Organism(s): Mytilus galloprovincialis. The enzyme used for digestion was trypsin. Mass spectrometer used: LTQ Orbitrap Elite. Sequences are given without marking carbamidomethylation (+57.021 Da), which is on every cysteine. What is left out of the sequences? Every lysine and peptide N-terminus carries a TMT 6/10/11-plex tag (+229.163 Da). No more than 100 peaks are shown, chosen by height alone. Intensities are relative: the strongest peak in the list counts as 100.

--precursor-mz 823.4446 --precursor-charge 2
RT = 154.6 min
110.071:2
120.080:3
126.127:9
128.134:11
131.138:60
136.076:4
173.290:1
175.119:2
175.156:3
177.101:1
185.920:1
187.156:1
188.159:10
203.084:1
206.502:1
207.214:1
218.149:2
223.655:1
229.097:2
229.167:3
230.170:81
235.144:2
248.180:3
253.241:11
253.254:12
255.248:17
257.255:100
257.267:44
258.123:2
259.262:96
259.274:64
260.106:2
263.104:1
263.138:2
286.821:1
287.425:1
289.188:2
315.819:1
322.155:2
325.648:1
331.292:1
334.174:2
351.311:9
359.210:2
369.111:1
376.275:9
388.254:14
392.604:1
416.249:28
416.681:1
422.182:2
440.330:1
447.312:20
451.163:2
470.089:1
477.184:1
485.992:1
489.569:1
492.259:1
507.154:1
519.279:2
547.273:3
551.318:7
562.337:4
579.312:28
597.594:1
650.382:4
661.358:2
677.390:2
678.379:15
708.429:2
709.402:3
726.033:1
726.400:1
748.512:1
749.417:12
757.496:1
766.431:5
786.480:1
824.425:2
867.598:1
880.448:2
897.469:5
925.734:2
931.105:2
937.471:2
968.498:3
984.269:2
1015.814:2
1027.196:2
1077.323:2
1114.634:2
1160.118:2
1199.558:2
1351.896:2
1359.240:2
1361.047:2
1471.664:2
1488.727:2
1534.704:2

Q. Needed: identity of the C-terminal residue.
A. K (lysine).

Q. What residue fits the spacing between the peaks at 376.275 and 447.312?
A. A residue mass of 71.037, that of alanine (A), matches the observed gap of 71.037.

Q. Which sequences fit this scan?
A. WYVAMGFDAK (confident)

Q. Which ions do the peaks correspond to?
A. 376.275 y1, 447.312 y2, 562.337 y3, 709.402 y4, 766.431 y5, 897.469 y6, 968.498 y7, 416.249 b1, 579.312 b2, 678.379 b3, 749.417 b4, 880.448 b5, 937.471 b6, 1199.558 b8, 388.254 a1, 551.318 a2, 650.382 a3, 260.106 int. AMG, 334.174 int. YVA, 451.163 int. MGFD, 120.080 imm. F, 136.076 imm. Y, 230.170 intact tag, 126.127 reporter ion, 128.134 reporter ion, 131.138 reporter ion